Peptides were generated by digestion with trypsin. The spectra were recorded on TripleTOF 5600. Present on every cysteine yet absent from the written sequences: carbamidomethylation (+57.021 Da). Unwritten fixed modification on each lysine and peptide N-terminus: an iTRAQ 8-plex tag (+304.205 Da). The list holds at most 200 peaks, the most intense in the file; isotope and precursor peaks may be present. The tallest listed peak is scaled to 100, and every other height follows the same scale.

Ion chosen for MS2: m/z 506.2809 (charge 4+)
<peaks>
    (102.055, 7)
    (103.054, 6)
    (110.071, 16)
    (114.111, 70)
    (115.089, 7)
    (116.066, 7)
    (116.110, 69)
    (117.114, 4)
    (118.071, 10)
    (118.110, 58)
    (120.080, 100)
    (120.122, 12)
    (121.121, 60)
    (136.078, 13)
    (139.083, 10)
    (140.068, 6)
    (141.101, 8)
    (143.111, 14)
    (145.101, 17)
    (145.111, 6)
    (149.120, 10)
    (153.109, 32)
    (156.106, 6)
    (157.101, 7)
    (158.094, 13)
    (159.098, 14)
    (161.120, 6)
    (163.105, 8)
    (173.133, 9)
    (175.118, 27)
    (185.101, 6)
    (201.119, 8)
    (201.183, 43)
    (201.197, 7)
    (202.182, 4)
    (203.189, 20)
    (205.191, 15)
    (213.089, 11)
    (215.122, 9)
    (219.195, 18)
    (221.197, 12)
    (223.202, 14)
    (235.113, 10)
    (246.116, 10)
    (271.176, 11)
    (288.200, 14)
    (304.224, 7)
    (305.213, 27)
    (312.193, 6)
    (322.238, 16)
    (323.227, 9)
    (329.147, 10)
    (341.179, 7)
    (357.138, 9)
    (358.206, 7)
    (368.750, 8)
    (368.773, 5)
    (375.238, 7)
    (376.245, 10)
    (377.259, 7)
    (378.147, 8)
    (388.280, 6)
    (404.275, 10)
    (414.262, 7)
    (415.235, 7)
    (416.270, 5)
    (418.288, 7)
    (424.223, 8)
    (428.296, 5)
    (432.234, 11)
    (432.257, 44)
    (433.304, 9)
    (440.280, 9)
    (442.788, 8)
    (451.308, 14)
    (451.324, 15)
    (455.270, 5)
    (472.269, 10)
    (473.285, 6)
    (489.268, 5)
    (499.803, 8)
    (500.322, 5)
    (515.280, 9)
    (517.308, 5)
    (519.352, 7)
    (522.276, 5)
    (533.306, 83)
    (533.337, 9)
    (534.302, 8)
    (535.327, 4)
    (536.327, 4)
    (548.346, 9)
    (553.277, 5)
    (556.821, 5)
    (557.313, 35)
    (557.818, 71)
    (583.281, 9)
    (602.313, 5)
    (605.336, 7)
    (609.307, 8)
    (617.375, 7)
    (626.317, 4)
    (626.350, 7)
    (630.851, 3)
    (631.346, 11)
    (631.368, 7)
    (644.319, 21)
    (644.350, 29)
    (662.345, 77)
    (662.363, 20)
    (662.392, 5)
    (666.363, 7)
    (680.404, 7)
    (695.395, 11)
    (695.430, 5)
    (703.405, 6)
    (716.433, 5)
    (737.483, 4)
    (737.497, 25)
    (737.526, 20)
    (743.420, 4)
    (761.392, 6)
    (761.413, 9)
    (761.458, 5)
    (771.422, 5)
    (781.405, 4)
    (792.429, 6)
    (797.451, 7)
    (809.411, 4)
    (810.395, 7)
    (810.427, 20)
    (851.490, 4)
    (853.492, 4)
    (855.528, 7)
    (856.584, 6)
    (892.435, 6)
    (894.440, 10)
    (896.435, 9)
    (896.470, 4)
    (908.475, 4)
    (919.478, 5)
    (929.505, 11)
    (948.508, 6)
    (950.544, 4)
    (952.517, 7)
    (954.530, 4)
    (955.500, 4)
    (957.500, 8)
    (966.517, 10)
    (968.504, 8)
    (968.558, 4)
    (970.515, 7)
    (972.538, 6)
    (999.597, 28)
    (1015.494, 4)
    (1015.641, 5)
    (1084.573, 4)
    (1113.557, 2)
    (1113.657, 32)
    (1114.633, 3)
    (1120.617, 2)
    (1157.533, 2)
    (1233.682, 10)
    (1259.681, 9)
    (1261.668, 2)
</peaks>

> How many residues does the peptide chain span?
A total of 12 residues.

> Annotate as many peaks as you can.
102.055 -> immonium E | 114.111 -> reporter | 116.110 -> reporter | 117.114 -> reporter | 118.110 -> reporter | 120.122 -> reporter | 121.121 -> reporter | 158.094 -> y1-NH3 | 175.118 -> y1 | 271.176 -> y2-NH3 | 288.200 -> y2 | 305.213 -> tag ion | 358.206 -> y3-NH3 | 375.238 -> y3 | 415.235 -> y4-NH3 | 432.257 -> y4 | 442.788 -> b2²⁺ | 533.306 -> y5 | 557.818 -> b4²⁺ | 631.346 -> b5²⁺ | 662.345 -> y6 | 737.526 -> b1 | 761.413 -> y7 | 856.584 -> a2 | 908.475 -> y8 | 999.597 -> b3 | 1114.633 -> b4

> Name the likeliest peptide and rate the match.
KFDDFVETGSIR
Conf.: 99%

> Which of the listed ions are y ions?
y1, y2, y3, y4, y5, y6, y7 and y8.